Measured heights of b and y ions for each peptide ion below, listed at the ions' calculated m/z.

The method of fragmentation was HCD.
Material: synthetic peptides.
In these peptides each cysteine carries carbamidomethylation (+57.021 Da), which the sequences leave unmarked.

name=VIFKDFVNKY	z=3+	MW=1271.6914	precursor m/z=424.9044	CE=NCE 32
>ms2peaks
pk 182.081 100 y1
pk 213.160 42 b2
pk 262.147 6 y4++
pk 310.176 85 y2
pk 424.219 96 y3
pk 457.243 45 y7++
pk 523.287 30 y4
pk 530.777 53 y8++
pk 603.350 8 b5
pk 670.356 35 y5
pk 750.419 17 b6
pk 785.383 100 y6
pk 913.478 54 y7
pk 1060.546 16 y8
//

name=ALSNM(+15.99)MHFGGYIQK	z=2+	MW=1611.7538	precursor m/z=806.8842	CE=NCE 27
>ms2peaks
pk 147.113 29 y1
pk 185.128 21 b2
pk 275.171 53 y2
pk 388.255 21 y3
pk 613.260 16 b11++
pk 665.362 58 y6
pk 671.308 16 y11++
pk 714.824 100 y12++
pk 771.366 21 y13++
pk 801.338 32 b7
pk 812.430 47 y7
pk 948.407 21 b8
pk 949.489 58 y8
pk 1080.530 21 y9
pk 1225.513 47 b11
pk 1227.565 16 y10
pk 1338.597 47 b12
pk 1341.608 11 y11
pk 1428.640 11 y12
pk 1466.656 21 b13
//

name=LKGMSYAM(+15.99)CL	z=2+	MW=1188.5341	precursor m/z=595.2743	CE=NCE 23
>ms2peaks
pk 132.102 9 y1
pk 242.186 23 b2
pk 292.133 100 y2
pk 430.248 19 b4
pk 439.168 41 y3
pk 449.712 12 b8++
pk 510.205 33 y4
pk 517.280 15 b5
pk 529.727 33 b9++
pk 538.732 7 y9++
pk 673.268 20 y5
pk 680.344 33 b6
pk 751.381 36 b7
pk 760.300 26 y6
pk 891.341 2 y7
pk 898.416 85 b8
pk 948.362 29 y8
pk 1058.447 22 b9
pk 1076.457 14 y9
//

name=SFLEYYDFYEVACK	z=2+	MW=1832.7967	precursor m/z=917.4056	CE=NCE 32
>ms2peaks
pk 147.113 9 y1
pk 235.108 100 b2
pk 307.143 35 y2
pk 348.192 35 b3
pk 378.181 45 y3
pk 477.249 41 y4
pk 606.292 19 y5
pk 640.298 3 b5
pk 769.355 19 y6
pk 916.423 16 y7
pk 1031.450 22 y8
pk 1194.514 25 y9
pk 1357.577 17 y10
pk 1486.620 7 y11
pk 1599.704 2 y12
//

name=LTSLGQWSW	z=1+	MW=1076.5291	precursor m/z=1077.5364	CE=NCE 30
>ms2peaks
pk 205.097 42 y1
pk 215.139 72 b2
pk 292.129 43 y2
pk 302.171 63 b3
pk 478.208 100 y3
pk 600.335 73 b6
pk 786.414 85 b7
pk 863.405 27 y7
pk 873.446 62 b8
//

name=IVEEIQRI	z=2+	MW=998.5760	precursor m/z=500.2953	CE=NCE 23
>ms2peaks
pk 132.102 8 y1
pk 213.160 34 b2
pk 288.203 6 y2
pk 342.202 6 b3
pk 394.219 3 y6++
pk 416.262 12 y3
pk 434.748 5 b7++
pk 471.245 6 b4
pk 529.346 11 y4
pk 658.388 19 y5
pk 787.431 100 y6
pk 868.489 4 b7
pk 886.499 13 y7
//